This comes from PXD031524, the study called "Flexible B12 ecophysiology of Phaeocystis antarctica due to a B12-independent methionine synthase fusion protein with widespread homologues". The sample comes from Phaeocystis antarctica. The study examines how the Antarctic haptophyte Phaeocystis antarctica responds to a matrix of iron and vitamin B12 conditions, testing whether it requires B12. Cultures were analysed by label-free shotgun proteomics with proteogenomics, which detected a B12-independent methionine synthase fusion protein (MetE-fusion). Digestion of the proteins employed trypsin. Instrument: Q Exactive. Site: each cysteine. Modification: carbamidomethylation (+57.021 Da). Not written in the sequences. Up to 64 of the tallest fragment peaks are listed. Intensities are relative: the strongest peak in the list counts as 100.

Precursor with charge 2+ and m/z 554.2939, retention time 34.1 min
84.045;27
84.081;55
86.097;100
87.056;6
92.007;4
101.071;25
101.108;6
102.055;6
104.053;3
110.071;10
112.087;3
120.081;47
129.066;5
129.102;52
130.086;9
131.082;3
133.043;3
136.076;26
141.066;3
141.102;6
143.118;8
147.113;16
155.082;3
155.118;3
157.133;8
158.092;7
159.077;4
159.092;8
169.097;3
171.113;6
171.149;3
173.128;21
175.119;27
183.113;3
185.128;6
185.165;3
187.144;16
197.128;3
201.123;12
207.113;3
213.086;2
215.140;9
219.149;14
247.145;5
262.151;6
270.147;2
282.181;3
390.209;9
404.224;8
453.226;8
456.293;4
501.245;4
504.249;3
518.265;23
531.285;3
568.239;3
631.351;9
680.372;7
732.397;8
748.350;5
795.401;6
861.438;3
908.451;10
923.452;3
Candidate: LAQDYLATGR
Reliability: 98%
PTMs: none | Error: +1.1 ppm | Share of listed intensity explained: 36% | Neutral mass: 1106.573 Da | Stretches of unproven order: L1-A2, Y5-L6, A7-G9
Fragment matches:
84.045;27 imm(Q-NH3)
84.081;55 unknown
86.097;100 imm(L/I)
87.056;6 unknown
92.007;4 unknown
101.071;25 imm(Q)
101.108;6 unknown
102.055;6 unknown
104.053;3 unknown
110.071;10 unknown
112.087;3 imm(R-NH3)
120.081;47 unknown
129.066;5 unknown
129.102;52 unknown
130.086;9 unknown
131.082;3 unknown
133.043;3 unknown
136.076;26 imm(Y)
141.066;3 unknown
141.102;6 unknown
143.118;8 unknown
147.113;16 unknown
155.082;3 unknown
155.118;3 unknown
157.133;8 a2
158.092;7 y1-NH3
159.077;4 unknown
159.092;8 unknown
169.097;3 unknown
171.113;6 unknown
171.149;3 unknown
173.128;21 unknown
175.119;27 y1
183.113;3 unknown
185.128;6 b2
185.165;3 unknown
187.144;16 unknown
197.128;3 unknown
201.123;12 unknown
207.113;3 unknown
213.086;2 unknown
215.140;9 unknown
219.149;14 unknown
247.145;5 unknown
262.151;6 unknown
270.147;2 unknown
282.181;3 unknown
390.209;9 unknown
404.224;8 y4
453.226;8 y8-H2O²⁺
456.293;4 unknown
501.245;4 unknown
504.249;3 unknown
518.265;23 unknown
531.285;3 unknown
568.239;3 unknown
631.351;9 unknown
680.372;7 y6
732.397;8 unknown
748.350;5 unknown
795.401;6 y7
861.438;3 unknown
908.451;10 unknown
923.452;3 y8